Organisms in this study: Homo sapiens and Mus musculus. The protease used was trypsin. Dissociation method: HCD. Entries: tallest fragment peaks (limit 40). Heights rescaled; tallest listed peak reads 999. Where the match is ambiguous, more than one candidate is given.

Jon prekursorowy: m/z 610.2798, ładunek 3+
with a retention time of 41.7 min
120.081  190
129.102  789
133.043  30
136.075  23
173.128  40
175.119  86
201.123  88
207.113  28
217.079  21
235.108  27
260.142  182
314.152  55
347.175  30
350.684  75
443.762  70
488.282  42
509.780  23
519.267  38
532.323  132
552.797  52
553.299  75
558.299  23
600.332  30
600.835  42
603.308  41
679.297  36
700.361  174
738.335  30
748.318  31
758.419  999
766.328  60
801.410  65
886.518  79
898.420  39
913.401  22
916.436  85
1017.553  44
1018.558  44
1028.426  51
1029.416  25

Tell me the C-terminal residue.
The residue is arginine (R).

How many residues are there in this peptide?
A total of 16 residues.

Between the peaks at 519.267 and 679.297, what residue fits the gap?
The observed gap, 160.030, agrees with the residue mass of cysteine (C) with carbamidomethylation, 160.031.

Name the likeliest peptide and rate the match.
1. GRGTFC(+57.02)SFDTPDEAIR (confidence 0.99)

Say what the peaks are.
120.081,imm F
133.043,imm C(cam)
175.119,y1
350.684,y6 2+
488.282,y4
519.267,b5
603.308,y5
679.297,b6
700.361,y6
738.335,a7
748.318,b7-H2O
766.328,b7
801.410,y7
898.420,y8-H2O
913.401,b8
916.436,y8
1028.426,b9
Likely co-fragmented peptide: LSMKPEPLFR [z=2] - b2 201.123, y4 532.323, y6 758.419, y7 886.518, y8 1017.553